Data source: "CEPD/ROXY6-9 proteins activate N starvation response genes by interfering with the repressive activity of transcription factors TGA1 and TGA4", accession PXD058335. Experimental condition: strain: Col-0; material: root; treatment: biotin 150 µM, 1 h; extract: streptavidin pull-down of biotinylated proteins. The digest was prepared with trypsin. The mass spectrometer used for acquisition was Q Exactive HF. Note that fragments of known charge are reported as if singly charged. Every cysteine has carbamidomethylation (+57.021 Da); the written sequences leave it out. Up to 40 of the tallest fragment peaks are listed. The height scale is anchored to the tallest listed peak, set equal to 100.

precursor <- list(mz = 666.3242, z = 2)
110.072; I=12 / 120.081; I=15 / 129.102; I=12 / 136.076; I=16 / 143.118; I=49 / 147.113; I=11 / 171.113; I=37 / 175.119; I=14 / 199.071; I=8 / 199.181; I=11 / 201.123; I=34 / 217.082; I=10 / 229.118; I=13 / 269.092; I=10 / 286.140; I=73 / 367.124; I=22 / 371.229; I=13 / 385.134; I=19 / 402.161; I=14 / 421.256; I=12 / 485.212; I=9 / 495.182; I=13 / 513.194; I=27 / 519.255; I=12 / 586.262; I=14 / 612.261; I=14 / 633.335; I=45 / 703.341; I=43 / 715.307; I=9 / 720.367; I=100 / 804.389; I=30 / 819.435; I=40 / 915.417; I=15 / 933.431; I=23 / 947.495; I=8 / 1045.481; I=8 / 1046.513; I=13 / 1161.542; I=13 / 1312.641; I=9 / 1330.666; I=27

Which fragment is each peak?
519.26: y4
703.34: y6
804.39: y7
933.43: y8
1046.51: y9
1161.54: y10
171.11: b2
286.14: b3
201.12: y2-H2O
915.42: y8-H2O
143.12: a2
229.12: internal LD
485.21: internal PSHY
586.26: internal PSHYT
110.07: Imm-H
136.08: Imm-Y

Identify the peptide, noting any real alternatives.
GLDIETPSHYTV 99%